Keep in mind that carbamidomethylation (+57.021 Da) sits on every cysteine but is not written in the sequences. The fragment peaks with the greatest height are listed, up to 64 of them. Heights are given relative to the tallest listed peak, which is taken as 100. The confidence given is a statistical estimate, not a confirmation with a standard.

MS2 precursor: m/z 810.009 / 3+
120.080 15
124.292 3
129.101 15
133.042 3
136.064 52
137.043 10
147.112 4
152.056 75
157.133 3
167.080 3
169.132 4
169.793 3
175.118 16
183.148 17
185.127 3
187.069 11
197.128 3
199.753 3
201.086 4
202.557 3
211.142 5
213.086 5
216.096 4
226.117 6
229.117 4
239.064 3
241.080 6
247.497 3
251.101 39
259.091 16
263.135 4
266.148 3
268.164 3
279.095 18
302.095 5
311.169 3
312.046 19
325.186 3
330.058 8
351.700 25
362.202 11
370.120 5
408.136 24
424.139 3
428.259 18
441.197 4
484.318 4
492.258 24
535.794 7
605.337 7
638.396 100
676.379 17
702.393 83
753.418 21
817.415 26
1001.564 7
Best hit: GEDAEES[Phospho]LEEEEALDPLGIM[Oxidation]R (90%)
PTMs: phosphorylation on S7 and oxidation on M20 | Protein's organism: Homo sapiens | Neutral mass: 2427.005 Da | Order taken from the database: G1-E2, A4-L14, G18-M20
Interpreted peaks: 175.118 [y1], 492.258 [y4], 605.337 [y5], 702.393 [y6], 351.700 [y6(2+)], 817.415 [y7], 187.069 [b2], 302.095 [b3], 428.259 [y4-CH4SO], 638.396 [y6-CH4SO], 753.418 [y7-CH4SO], 268.164 [PLG internal]

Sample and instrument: The sample was prepared from Homo sapiens. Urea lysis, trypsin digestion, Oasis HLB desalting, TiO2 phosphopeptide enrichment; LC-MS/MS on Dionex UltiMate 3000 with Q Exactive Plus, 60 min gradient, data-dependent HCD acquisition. Experimental condition: material: cancer cell line. Digested with trypsin. MS instrument: Q Exactive Plus.